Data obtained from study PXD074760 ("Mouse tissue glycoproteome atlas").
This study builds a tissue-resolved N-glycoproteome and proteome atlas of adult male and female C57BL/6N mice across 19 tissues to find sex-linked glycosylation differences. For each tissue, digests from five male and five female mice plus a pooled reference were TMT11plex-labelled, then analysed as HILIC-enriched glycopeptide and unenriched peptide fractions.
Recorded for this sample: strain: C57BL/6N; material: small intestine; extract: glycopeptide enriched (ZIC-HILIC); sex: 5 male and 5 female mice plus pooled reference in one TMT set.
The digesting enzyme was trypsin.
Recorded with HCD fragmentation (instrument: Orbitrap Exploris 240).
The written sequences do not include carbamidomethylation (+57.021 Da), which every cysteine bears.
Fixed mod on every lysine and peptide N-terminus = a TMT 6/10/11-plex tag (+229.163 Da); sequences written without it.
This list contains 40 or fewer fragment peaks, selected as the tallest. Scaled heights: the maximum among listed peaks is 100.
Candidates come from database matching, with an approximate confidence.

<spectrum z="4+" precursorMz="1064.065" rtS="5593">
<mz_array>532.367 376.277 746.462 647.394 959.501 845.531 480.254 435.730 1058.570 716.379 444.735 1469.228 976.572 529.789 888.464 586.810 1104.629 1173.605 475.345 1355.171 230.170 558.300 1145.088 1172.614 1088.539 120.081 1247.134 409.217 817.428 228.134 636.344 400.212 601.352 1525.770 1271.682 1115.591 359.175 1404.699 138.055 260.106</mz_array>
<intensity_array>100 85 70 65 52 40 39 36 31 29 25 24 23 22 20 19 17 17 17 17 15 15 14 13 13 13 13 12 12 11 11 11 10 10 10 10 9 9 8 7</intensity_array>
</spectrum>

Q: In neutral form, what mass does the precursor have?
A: 4252.231 Da = 4 × (m/z − 1.00728).

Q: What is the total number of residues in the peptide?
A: Its length is 38 residues.

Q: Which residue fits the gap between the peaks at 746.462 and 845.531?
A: Taking the difference yields 99.069, in agreement with valine (V), residue mass 99.068.

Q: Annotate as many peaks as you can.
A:
m/z 532.367: y3
m/z 376.277: y1
m/z 746.462: y5
m/z 647.394: y4
m/z 959.501: b9
m/z 845.531: y6
m/z 1058.570: b10
m/z 716.379: b6
m/z 1469.228: b28 2+
m/z 976.572: y7
m/z 888.464: b8
m/z 1104.629: y8
m/z 1173.605: b23 2+
m/z 475.345: y2
m/z 1355.171: b26 2+
m/z 230.170: cleaved tag
m/z 1145.088: b22 2+
m/z 1172.614: b12
m/z 1088.539: b21 2+
m/z 120.081: immonium F
m/z 1247.134: b24 2+
m/z 817.428: b7
m/z 228.134: internal VQ
m/z 601.352: b5
m/z 1525.770: b29 2+
m/z 1271.682: b13
m/z 1115.591: b11
m/z 359.175: internal VQM
m/z 1404.699: b27 2+
m/z 260.106: internal QM

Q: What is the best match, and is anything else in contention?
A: GTGGVDTAAVGGVFDVSNADRLGFSEVELVQMVVDGVK [0.99]

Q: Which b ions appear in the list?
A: b5, b6, b7, b8, b9, b10, b11, b12, b13, b21, b22, b23, b24, b26, b27, b28 and b29.

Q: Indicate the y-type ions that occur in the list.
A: y1, y2, y3, y4, y5, y6, y7 and y8.

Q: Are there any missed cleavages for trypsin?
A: The missed-cleavage count is 1, with no cut after R21.

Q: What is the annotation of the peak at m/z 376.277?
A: The signal at m/z 376.277 is annotated y1: the last residue (K), charge 1+.